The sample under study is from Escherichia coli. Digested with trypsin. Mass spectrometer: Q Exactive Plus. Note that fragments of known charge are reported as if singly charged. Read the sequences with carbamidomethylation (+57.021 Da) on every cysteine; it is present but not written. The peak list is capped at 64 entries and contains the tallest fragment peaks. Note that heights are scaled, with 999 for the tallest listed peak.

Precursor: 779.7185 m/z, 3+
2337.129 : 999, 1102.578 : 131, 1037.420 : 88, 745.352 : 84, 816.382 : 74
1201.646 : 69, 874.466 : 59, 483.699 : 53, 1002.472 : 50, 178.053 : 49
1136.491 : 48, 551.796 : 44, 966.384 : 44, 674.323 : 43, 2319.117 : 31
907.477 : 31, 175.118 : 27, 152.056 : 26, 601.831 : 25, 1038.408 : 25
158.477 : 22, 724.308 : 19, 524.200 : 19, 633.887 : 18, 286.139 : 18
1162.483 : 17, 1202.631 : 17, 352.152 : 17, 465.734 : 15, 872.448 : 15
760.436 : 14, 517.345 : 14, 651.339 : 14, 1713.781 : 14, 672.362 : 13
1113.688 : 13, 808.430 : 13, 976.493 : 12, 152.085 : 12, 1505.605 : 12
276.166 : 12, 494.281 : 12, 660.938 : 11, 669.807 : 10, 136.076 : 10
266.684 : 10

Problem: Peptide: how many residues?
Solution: The peptide is 21 residues long.

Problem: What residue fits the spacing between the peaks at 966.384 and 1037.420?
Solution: The spacing of 71.036 matches alanine (A), whose residue mass is 71.037.

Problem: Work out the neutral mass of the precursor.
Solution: The m/z less the proton mass (1.00728), all multiplied by 3, is 2336.134 Da.

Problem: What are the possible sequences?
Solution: [Acetyl]-SEQHAQGADAVVDLNNELKTR
Confidence in the match: 99%

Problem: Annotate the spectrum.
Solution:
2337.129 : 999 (precursor), 1102.578 : 131 (y9), 1037.420 : 88 (b10), 745.352 : 84 (?), 816.382 : 74 (?)
1201.646 : 69 (y10), 874.466 : 59 (y7), 483.699 : 53 (b9++), 1002.472 : 50 (?), 178.053 : 49 (?)
1136.491 : 48 (b11), 551.796 : 44 (y9++), 966.384 : 44 (b9), 674.323 : 43 (?), 2319.117 : 31 (?)
907.477 : 31 (y17++), 175.118 : 27 (y1), 152.056 : 26 (?), 601.831 : 25 (?), 1038.408 : 25 (?)
158.477 : 22 (?), 724.308 : 19 (?), 524.200 : 19 (b4), 633.887 : 18 (?), 286.139 : 18 (int. DAV)
1162.483 : 17 (?), 1202.631 : 17 (?), 352.152 : 17 (?), 465.734 : 15 (?), 872.448 : 15 (?)
760.436 : 14 (y6), 517.345 : 14 (y4), 651.339 : 14 (?), 1713.781 : 14 (?), 672.362 : 13 (?)
1113.688 : 13 (?), 808.430 : 13 (?), 976.493 : 12 (?), 152.085 : 12 (?), 1505.605 : 12 (?)
276.166 : 12 (y2), 494.281 : 12 (y8++), 660.938 : 11 (?), 669.807 : 10 (?), 136.076 : 10 (?)
266.684 : 10 (?)

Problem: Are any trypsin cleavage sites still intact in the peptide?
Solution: 1, located after K19.

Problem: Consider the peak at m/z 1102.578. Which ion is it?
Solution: That peak, m/z 1102.578, is y9: the last 9 residues (DLNNELKTR), charge 1+.

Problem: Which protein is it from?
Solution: Lysine--tRNA ligase (lysS, Q8XD57), residues 2 to 22.